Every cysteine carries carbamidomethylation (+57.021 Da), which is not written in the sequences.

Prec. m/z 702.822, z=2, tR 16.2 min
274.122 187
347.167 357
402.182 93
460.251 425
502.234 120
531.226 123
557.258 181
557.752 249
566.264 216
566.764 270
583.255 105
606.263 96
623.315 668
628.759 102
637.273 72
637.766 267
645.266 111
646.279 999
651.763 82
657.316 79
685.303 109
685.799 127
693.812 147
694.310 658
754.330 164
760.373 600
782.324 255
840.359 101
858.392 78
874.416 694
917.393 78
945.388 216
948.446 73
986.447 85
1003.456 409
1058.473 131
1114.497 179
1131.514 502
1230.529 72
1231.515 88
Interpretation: LCQENHYLGDR - 99%
Theoretical neutral mass: 1403.6252 Da
Share of listed intensity explained: 88%
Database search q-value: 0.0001
Peak identities: 347.167 y(3), 460.251 y(4), 623.315 y(5), 760.373 y(6), 874.416 y(7), 1003.456 y(8), 502.234 y(8)^2+, 1131.514 y(9), 566.264 y(9)^2+, 646.279 y(10)^2+, 274.122 b(2), 402.182 b(3), 531.226 b(4), 645.266 b(5), 782.324 b(6), 945.388 b(7), 1058.473 b(8), 1230.529 b(10), 1114.497 y(9)-NH3, 557.258 y(9)-H2O^2+, 557.752 y(9)-NH3^2+, 637.273 y(10)-H2O^2+, 637.766 y(10)-NH3^2+, 754.330 a(6), 917.393 a(7), 693.812 precursor-H2O^2+, 694.310 precursor-NH3^2+, 566.764 y(9)^2+ isotope

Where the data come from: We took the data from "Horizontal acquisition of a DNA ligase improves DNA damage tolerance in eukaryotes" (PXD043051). The material is from Adineta vaga. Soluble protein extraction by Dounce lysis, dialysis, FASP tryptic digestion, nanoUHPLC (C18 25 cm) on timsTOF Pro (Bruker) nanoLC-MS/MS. Experimental condition: material: whole animal soluble protein extract. Digestion: trypsin. The experiment used timsTOF Pro as its mass spectrometer.